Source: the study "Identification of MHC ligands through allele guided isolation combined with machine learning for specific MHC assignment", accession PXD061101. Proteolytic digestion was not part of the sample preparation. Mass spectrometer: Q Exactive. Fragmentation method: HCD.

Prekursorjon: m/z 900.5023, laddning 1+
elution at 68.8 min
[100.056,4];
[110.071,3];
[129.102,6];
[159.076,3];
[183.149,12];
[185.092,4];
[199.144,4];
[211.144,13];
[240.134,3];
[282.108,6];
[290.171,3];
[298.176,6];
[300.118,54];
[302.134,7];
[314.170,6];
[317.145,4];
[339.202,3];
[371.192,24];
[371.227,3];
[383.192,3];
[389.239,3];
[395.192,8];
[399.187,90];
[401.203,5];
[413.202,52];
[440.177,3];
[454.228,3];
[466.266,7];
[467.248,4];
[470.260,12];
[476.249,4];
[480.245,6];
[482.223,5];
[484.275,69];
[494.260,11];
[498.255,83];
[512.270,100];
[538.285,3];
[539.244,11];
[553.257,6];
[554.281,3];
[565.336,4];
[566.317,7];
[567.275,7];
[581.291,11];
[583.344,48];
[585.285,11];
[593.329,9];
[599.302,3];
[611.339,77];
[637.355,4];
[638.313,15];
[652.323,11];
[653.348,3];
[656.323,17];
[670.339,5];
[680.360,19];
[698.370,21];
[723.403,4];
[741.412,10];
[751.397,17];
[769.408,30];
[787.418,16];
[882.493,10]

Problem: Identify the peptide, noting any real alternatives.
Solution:
1. LPSDVVSAL - 99%

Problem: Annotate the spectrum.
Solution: internal-SA (159.076), a2 (183.149), internal-PS (185.092), internal-VV (199.144), b2 (211.144), internal-PSD-H2O (282.108), y3 (290.171), b3 (298.176), internal-PSD (300.118), internal-SDV (302.134), internal-DVV (314.170), y4-H2O (371.227), y4 (389.239), b4-H2O (395.192), internal-PSDV (399.187), internal-SDVV (401.203), b4 (413.202), a5 (484.275), b5-H2O (494.260), internal-PSDVV (498.255), b5 (512.270), a6 (583.344), internal-PSDVVS (585.285), b6-H2O (593.329), b6 (611.339), b7-H2O (680.360), b7 (698.370), a8 (741.412), b8-H2O (751.397), b8 (769.408), y8 (787.418), precursor-H2O (882.493)

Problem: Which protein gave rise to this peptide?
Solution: DENN domain-containing protein 1B (DENND1B, Q6P3S1), residues 303 to 311.

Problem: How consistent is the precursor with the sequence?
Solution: The m/z should be 900.5037 in theory, so the error is -1.5 ppm.